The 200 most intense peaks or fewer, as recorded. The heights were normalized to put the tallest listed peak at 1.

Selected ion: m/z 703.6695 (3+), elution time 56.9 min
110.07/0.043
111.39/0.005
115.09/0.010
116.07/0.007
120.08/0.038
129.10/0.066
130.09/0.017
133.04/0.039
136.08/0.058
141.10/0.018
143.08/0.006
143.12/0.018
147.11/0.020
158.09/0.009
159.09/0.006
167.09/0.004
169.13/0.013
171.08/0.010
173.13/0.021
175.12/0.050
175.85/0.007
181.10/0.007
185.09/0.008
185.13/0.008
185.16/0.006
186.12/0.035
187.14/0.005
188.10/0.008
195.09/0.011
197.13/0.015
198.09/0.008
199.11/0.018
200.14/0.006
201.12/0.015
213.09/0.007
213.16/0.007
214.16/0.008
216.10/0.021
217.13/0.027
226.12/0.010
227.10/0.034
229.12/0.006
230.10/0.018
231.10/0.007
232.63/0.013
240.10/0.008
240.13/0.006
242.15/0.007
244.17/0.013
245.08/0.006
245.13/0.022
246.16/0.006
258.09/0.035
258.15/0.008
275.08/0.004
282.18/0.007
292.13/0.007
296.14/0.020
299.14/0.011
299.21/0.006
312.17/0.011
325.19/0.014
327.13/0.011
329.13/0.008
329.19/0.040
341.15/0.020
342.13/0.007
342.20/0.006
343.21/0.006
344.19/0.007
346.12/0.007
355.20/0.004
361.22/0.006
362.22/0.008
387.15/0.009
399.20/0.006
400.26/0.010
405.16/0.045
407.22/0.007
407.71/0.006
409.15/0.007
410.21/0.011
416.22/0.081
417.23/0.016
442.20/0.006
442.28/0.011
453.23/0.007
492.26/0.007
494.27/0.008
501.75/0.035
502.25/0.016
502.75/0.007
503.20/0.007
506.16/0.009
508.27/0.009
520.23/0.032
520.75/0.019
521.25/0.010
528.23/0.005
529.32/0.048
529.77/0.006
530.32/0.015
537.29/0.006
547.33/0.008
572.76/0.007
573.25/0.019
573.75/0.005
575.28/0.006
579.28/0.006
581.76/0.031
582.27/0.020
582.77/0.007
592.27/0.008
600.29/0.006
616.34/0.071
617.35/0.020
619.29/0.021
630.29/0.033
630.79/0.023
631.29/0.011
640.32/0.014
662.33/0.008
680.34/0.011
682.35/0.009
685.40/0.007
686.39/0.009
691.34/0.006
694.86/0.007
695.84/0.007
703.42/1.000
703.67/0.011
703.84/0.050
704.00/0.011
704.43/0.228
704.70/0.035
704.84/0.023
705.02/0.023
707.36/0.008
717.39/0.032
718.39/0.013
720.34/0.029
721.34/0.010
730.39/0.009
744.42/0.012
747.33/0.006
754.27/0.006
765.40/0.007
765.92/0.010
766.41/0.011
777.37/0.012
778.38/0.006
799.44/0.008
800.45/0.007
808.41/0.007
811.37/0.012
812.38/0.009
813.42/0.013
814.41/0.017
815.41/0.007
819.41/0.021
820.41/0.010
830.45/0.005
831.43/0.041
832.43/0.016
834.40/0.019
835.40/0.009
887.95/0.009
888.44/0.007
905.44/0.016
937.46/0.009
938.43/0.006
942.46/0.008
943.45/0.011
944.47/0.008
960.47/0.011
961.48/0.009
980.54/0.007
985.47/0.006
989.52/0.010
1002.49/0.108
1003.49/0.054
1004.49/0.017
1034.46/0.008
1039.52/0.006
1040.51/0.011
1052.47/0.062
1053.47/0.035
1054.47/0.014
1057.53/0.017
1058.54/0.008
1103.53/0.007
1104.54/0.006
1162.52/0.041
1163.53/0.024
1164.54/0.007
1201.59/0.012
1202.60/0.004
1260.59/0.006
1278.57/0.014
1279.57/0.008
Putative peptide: (+57.02)-KLTFC(+57.02)TEDPENTSISPGR (0.45) / K(+57.02)LTFC(+57.02)TEDPENTSISPGR (0.25)
Measured neutral mass: 2107.987 Da
Matched peaks for the first candidate:
m/z 175.12: y1
m/z 329.19: y3
m/z 416.22: y4
m/z 616.34: y6
m/z 717.39: y7
m/z 831.43: y8
m/z 960.47: y9
m/z 1057.53: y10
m/z 186.12: b1
m/z 299.21: b2
m/z 400.26: b3
m/z 547.33: b4
m/z 707.36: b5
m/z 808.41: b6
m/z 1052.47: b8
m/z 1278.57: b10
m/z 747.33: b12^2
m/z 158.09: y1-NH3
m/z 312.17: y3-NH3
m/z 399.20: y4-NH3
m/z 813.42: y8-H2O
m/z 814.41: y8-NH3
m/z 407.22: y8-H2O^2
m/z 942.46: y9-H2O
m/z 943.45: y9-NH3
m/z 1039.52: y10-H2O
m/z 1040.51: y10-NH3
m/z 520.75: y10-NH3^2
m/z 282.18: b2-NH3
m/z 141.10: b2-H2O^2
m/z 1034.46: b8-H2O
m/z 703.67: precursor^3
m/z 341.15: internal PEN
m/z 342.13: internal EDP
m/z 346.12: internal TED
m/z 355.20: internal ISPG
m/z 409.15: internal TFC(+57.02)
m/z 442.20: internal PENT
m/z 506.16: internal C(+57.02)TED
m/z 120.08: immonium F
m/z 133.04: immonium C(cam)
m/z 417.23: y4 M+1
m/z 521.25: y10-NH3^2 M+1
m/z 617.35: y6 M+1
m/z 704.00: precursor^3 M+1
m/z 815.41: y8-NH3 M+1
m/z 832.43: y8 M+1
m/z 961.48: y9 M+1
m/z 1053.47: b8 M+1
m/z 1054.47: b8 M+2
m/z 1058.54: y10 M+1
m/z 1279.57: b10 M+1

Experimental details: Biological source: Homo sapiens. Conditions of this sample: strain: LN308 glioblastoma cell line; material: conditioned medium (secretome); medium: serum-free DMEM; extract: ethanol-precipitated proteins, tryptic digest. The peptides result from digestion with trypsin. The instrument was Q Exactive, and the fragmentation method was HCD.